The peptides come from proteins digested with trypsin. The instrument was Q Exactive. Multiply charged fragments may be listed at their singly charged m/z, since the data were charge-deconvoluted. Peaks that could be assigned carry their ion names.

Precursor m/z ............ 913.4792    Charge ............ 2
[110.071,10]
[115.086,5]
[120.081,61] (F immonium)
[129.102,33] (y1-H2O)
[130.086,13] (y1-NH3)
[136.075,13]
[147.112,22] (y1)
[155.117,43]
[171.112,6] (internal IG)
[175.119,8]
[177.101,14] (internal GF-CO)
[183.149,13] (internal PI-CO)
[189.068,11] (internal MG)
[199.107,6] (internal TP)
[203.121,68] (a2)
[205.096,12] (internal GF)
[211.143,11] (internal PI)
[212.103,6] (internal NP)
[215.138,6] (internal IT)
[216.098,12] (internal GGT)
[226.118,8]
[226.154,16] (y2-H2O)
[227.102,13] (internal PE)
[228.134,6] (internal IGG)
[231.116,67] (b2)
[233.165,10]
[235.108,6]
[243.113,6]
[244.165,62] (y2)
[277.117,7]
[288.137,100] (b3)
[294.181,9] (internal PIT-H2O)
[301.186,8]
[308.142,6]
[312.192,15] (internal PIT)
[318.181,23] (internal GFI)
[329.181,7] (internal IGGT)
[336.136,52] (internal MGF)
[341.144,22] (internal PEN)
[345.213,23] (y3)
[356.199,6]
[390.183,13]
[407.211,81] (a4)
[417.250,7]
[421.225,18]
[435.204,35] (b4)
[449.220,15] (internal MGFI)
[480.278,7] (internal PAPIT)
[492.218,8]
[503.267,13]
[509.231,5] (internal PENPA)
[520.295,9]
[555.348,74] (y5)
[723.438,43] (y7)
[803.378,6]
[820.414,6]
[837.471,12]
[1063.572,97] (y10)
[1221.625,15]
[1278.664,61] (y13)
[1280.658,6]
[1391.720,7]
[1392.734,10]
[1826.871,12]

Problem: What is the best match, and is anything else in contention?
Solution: VMGFIGGTPENPAPITPK
Estimated probability: 99%